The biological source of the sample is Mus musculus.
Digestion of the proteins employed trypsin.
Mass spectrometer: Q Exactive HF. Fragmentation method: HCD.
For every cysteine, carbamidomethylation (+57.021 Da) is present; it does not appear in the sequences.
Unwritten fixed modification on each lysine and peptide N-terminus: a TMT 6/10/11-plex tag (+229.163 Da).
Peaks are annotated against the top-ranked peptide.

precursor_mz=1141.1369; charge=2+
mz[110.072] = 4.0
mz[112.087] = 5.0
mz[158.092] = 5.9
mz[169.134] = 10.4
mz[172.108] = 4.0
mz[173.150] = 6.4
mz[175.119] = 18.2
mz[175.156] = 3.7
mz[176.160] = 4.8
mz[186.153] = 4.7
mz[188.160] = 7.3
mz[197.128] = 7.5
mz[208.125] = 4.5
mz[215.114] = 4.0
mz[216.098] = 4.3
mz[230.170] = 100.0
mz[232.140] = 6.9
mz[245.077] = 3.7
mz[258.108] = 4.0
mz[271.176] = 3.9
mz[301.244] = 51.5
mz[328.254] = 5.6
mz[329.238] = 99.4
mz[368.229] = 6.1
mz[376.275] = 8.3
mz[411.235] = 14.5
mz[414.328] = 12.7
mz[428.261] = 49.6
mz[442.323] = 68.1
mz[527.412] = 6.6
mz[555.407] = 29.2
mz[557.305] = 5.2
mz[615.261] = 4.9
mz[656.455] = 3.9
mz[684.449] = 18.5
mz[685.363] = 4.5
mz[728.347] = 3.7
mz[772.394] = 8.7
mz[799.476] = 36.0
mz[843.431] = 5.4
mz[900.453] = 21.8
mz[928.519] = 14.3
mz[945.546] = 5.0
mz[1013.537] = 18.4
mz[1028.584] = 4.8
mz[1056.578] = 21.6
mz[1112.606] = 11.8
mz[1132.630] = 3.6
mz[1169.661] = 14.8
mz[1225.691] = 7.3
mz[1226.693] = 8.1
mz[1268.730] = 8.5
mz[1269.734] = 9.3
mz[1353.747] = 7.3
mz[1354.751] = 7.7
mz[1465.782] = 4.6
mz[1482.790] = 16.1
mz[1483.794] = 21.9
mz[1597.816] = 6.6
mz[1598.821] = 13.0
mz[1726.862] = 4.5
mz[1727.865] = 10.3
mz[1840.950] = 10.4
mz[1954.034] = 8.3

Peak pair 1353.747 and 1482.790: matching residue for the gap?
Observed 129.043, residue mass 129.043, matched to glutamate (E).

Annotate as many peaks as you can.
ion	m/z
y1 +R	175.119
y2 +G	232.140
y4 +PV	428.261
y5 +E	557.305
y6 +Q	685.363
y7 +S	772.394
y8 +A	843.431
y9 +G	900.453
y10 +L	1013.537
y11 +V	1112.606
y12 +L	1225.691
y13 +Q	1353.747
y14 +E	1482.790
y15 +D	1597.816
y16 +E	1726.862
b1 +V	329.238
b2 +I	442.323
b3 +I	555.407
b4 +E	684.449
b5 +D	799.476
b6 +E	928.519
b7 +Q	1056.578
b8 +L	1169.661
b9 +V	1268.730
y1-NH3	158.092
y2-NH3	215.114
y4-NH3	411.235
a1	301.244
a2	414.328
a3	527.412
a4	656.455
a7	1028.584
precursor-NH3++	1132.630
internal PV-CO	169.134
internal PV	197.128
internal SQ	216.098
internal ED	245.077
internal EQ	258.108
immonium R-NH3	112.087
intact tag	230.170
y12 M+1	1226.693
b9 M+1	1269.734
y13 M+1	1354.751
y14 M+1	1483.794

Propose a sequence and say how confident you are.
{"VIIEDEQLVLGASQEPVGR": "firm, 99%"}

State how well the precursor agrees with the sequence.
Calc. m/z 1141.1337, error +2.8 ppm.

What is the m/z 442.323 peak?
m/z 442.323 is labelled b2, which refers to the first 2 residues (VI), charge 1+.